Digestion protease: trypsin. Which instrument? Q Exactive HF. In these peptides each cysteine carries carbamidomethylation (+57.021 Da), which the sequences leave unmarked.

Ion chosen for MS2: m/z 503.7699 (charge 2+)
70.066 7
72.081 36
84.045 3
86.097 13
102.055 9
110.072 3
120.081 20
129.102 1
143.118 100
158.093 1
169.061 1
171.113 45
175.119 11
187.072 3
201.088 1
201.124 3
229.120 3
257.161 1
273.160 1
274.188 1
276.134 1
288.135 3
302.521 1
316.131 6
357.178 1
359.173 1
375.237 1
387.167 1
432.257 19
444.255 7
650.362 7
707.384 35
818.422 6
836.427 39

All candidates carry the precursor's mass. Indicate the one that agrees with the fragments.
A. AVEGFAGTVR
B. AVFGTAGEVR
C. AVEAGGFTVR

Best fit: A
Tally of matched b and y ions: 9 for A, 4 for B and 6 for C.

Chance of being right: 0.99
Matched peaks: 72.081 [immonium V], 84.045 [immonium E-18], 102.055 [immonium E], 120.081 [immonium F], 143.118 [a2], 158.093 [y1-17], 169.061 [internal EG-18], 171.113 [b2], 175.119 [y1], 187.072 [internal EG], 201.124 [internal TV], 229.120 [internal VE], 257.161 [y2-17], 274.188 [y2], 276.134 [internal GFA], 357.178 [b4], 375.237 [y3], 432.257 [y4], 650.362 [y6], 707.384 [y7], 818.422 [y8-18], 836.427 [y8]